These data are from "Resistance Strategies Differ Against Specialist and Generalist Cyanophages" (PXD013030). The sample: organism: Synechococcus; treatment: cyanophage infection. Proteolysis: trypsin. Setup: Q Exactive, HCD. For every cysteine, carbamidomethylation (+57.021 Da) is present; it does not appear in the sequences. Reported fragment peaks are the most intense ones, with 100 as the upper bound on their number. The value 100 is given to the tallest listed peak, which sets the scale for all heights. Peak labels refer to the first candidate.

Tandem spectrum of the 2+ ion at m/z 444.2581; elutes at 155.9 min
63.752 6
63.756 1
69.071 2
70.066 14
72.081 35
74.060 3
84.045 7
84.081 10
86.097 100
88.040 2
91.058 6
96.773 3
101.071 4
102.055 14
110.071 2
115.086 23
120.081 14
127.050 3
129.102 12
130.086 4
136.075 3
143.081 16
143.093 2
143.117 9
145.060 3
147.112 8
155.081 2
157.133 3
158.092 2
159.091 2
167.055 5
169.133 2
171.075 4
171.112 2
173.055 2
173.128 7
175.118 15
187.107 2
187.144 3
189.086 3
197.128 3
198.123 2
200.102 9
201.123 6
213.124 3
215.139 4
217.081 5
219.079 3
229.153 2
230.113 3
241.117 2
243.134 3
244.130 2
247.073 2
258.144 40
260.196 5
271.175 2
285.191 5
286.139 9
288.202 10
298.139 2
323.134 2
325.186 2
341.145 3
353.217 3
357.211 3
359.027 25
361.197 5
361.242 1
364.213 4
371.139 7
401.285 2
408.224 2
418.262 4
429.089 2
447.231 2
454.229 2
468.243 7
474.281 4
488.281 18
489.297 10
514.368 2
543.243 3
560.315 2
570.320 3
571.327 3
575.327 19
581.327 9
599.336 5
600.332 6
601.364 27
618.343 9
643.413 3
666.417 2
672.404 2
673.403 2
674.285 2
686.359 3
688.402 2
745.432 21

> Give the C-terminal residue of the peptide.
That is arginine (R).

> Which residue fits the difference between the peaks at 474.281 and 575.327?
The difference is 101.046, which corresponds to threonine (T), residue mass 101.048.

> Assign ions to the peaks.
y(1) +R (175.118), y(2) +W (361.197), y(3) +L (474.281), y(4) +T (575.327), y(6) +GL (745.432), b(2) +AA (143.081), b(3) +G (200.102), y(1)-NH3 (158.092), y(6)-H2O^2 (364.213), a(2) (115.086), Imm-T (74.060), Imm-L/I (86.097), Imm-W (159.091)

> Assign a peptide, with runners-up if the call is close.
  AAGLTLWR (0.99)

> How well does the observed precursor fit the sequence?
Theoretical m/z 444.2585; mass error -0.9 ppm.